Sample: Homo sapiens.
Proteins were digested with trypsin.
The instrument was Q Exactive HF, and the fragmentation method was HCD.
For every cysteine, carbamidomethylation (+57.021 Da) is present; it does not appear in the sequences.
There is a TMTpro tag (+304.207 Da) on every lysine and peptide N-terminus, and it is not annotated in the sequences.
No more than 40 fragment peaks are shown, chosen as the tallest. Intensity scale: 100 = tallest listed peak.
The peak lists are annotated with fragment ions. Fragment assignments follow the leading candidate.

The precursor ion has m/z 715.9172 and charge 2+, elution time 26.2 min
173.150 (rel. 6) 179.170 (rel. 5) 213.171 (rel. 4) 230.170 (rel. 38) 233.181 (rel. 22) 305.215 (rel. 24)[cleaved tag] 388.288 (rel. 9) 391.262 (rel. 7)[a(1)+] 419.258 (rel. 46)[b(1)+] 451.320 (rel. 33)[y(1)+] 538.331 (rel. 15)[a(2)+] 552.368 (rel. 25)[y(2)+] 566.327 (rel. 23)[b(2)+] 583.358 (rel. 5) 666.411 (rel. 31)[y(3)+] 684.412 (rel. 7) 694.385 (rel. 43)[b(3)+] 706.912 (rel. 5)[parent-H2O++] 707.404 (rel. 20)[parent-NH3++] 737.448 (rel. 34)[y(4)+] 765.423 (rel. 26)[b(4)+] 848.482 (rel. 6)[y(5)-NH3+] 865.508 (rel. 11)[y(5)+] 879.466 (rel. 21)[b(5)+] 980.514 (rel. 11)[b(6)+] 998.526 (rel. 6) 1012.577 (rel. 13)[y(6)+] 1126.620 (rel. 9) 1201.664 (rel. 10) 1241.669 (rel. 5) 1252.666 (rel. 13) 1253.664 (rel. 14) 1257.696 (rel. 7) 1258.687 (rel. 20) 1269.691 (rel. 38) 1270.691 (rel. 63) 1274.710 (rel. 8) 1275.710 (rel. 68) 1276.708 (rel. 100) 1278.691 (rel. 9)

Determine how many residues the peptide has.
7 residues in total.

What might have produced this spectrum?
- NFQANTK (confidence 0.99)